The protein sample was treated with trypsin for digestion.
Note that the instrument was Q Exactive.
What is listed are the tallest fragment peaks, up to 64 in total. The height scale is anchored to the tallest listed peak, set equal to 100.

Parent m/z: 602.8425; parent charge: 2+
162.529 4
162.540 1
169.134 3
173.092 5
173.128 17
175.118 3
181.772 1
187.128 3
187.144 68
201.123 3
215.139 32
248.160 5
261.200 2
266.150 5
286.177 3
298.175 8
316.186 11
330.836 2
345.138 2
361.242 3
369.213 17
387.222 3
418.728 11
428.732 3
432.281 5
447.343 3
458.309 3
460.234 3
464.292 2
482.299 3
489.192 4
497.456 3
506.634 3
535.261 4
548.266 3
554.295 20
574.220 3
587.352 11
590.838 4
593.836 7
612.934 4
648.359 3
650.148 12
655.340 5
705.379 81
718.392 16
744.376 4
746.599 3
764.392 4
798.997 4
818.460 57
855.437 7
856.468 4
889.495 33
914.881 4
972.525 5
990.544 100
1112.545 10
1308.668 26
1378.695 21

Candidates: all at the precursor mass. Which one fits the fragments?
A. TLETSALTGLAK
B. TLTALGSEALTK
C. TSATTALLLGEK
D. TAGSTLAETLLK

Selected: B, TLTALGSEALTK.

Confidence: 0.99
What each peak is: {"int TA": 173.092, "a2": 187.144, "b2": 215.139, "y2": 248.160, "int LTA": 286.177, "b3-H2O": 298.175, "b3": 316.186, "int GSEA": 345.138, "y3": 361.242, "b4-H2O": 369.213, "b4": 387.222, "y4": 432.281, "b5-H2O": 482.299, "prec-H2O++": 593.836, "y6": 648.359, "y7": 705.379, "y8": 818.460, "y9": 889.495, "y10-H2O": 972.525, "y10": 990.544}